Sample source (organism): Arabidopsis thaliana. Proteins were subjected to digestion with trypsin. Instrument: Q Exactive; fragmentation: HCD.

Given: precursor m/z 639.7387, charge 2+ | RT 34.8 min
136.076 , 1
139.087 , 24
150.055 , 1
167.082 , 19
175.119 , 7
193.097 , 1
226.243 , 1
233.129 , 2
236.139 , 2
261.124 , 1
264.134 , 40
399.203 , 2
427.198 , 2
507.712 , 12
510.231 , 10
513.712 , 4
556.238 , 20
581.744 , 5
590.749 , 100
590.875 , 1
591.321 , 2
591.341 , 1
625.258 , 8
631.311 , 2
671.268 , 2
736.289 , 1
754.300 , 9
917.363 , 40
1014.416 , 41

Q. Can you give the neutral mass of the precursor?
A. 1277.463 Da, i.e. (m/z − 1.00728) × 2.

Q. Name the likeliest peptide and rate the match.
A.
1) S[+79.9663]PPYEDGYDR [0.99]

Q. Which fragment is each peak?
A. 136.076 immonium Y, 167.082 b2-H3PO4+, 175.119 y1+, 233.129 internal PY-CO, 261.124 internal PY, 264.134 b3-H3PO4+, 427.198 b4-H3PO4+, 507.712 y8++, 510.231 y4+, 556.238 y9++, 590.749 precursor-H3PO4++, 625.258 y5+, 671.268 b6-H3PO4+, 736.289 y6-H2O+, 754.300 y6+, 917.363 y7+, 1014.416 y8+

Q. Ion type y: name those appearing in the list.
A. y1, y4, y5, y6, y7, y8 and y9.

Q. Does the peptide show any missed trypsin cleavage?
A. None present.

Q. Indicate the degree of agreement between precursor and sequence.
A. That is an error of +2.1 ppm, since the calculated m/z is 639.7374.